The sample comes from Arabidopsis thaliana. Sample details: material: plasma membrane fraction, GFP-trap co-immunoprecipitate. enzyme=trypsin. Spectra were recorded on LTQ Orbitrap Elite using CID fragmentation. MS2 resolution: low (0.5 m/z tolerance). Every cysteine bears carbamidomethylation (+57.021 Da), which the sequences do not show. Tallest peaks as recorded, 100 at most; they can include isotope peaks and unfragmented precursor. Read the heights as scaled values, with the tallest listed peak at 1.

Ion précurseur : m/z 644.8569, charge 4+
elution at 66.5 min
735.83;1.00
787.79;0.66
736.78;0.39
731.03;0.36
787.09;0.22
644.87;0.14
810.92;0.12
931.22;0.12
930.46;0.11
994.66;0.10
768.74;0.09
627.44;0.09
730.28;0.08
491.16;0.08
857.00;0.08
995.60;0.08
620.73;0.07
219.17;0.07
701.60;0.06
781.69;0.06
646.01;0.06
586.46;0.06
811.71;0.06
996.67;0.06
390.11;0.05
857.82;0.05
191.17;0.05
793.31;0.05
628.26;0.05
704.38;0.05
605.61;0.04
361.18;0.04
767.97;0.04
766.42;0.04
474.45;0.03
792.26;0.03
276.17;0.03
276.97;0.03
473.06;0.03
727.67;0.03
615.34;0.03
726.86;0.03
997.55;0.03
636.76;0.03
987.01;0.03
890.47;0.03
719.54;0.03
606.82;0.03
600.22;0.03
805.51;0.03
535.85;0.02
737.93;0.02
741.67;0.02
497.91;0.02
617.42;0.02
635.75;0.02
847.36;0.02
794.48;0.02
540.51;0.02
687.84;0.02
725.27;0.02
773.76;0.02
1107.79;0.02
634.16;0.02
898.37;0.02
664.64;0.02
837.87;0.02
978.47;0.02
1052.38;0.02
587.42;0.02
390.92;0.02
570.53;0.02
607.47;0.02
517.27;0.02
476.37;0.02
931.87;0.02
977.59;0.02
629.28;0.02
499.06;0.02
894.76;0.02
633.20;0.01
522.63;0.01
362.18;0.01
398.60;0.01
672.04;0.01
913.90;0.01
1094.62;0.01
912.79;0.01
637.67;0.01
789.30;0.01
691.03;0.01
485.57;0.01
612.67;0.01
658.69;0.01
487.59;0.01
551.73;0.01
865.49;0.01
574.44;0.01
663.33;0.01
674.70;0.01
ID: FAGLSEIM(ox)EIPVLKGEIIM(ox)PTKK
Confidence: 99%
Also possible: none found
Modified residues: oxidation on M8 and oxidation on M19
Calculated monoisotopic mass: 2575.4005 Da
Error: -0.8 ppm
Observed mass: 2575.398 Da
Order taken from the database: F1-A2, S5-E6, M8-E9, P11-K23
Ions assigned: 735.83 y13++, 792.26 y14++, 930.46 y16++, 987.01 y17++, 730.28 y19+++, 787.09 y21+++, 219.17 b2, 276.17 b3, 605.61 b6, 994.66 b9, 810.92 y22+++ or b22+++, 857.00 y15++ or b16-H2O++, 995.60 b9 M+1